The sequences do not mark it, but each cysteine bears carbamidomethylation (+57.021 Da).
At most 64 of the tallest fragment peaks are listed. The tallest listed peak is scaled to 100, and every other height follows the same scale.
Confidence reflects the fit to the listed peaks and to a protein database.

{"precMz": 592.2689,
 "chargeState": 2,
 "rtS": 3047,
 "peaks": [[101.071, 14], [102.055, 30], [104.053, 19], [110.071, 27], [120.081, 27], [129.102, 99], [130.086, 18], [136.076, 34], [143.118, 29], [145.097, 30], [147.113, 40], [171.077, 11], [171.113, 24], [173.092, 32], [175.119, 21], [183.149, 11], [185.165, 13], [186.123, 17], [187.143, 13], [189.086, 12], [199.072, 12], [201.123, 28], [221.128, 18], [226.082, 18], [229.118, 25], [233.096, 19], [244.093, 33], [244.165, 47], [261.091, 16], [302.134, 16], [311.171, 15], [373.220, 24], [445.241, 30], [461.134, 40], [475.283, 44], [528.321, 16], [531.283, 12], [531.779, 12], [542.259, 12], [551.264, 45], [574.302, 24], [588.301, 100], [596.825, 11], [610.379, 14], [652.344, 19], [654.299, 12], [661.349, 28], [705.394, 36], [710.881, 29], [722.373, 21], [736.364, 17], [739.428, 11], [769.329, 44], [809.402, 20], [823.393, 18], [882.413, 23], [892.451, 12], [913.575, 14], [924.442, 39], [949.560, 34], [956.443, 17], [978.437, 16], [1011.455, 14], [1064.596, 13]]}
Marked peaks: 102.055 is a1, 104.053 is immonium M, 120.081 is immonium F, 129.102 is y1-18, 130.086 is y1-17, 147.113 is y1, 189.086 is a2, 199.072 is b2-18, 244.165 is y2, 445.241 is y4, 461.134 is b4-18, 574.302 is y5-18, 705.394 is y6
Interpretation: ESDM(ox)LFSNPK (90%)
Chemical formula: C50H78N12O19S; Calculated monoisotopic mass: 1182.5227 Da; Precursor error: +0.5 ppm; Explained intensity: 27%; Neutral mass: 1182.523 Da; Order not fixed by the main ion series: E1-M4, L5-F6, S7-N8

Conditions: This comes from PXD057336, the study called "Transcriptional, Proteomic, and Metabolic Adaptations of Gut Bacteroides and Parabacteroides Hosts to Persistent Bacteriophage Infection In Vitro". Protease: trypsin. Acquired on Orbitrap Exploris 480 with HCD.